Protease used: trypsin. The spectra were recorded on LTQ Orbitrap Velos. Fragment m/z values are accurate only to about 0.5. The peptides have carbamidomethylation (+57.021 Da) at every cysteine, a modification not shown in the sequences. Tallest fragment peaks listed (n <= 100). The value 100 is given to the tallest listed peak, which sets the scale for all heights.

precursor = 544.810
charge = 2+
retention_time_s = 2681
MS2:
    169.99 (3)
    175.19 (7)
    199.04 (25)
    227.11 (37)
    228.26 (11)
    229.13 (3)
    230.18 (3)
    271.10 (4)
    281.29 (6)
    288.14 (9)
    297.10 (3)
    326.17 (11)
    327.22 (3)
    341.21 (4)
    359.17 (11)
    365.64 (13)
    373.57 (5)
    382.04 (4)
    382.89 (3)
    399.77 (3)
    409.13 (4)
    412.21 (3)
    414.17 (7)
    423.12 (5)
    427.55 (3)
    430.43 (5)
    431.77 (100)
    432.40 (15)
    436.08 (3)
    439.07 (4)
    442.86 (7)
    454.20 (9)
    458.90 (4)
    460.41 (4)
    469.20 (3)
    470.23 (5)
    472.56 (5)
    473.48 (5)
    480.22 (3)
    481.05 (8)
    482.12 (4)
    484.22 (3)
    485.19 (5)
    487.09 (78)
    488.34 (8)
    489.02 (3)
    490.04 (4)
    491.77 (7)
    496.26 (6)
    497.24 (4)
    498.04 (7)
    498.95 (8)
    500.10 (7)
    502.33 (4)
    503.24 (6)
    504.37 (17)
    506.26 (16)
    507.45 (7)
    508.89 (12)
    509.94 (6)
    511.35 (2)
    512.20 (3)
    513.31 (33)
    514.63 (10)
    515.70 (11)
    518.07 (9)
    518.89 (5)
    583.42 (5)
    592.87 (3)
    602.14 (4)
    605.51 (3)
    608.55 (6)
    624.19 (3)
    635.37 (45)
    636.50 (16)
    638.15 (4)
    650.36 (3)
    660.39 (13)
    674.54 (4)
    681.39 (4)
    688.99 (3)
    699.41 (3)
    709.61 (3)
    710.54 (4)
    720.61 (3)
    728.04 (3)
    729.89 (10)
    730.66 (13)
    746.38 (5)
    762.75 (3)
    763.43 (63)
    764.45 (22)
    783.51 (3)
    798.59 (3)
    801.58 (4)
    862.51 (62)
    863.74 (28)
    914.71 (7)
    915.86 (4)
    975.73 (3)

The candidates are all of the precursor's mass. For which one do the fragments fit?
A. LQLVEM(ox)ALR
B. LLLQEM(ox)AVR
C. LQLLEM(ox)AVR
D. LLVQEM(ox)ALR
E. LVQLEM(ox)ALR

LLVQEM(ox)ALR, candidate D. The counts of b and y ions that match are 12 for A, 8 for B, 5 for C, 18 for D and 14 for E.

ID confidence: high
Explained peaks: 175.19 [y1] | 199.04 [a2] | 227.11 [b2] | 288.14 [y2] | 326.17 [b3] | 341.21 [y3-H2O] | 359.17 [y3] | 431.77 [y7++] | 454.20 [b4] | 506.26 [y4] | 507.45 [y4 isotope] | 583.42 [b5] | 635.37 [y5] | 636.50 [y5 isotope] | 763.43 [y6] | 764.45 [y6 isotope] | 862.51 [y7]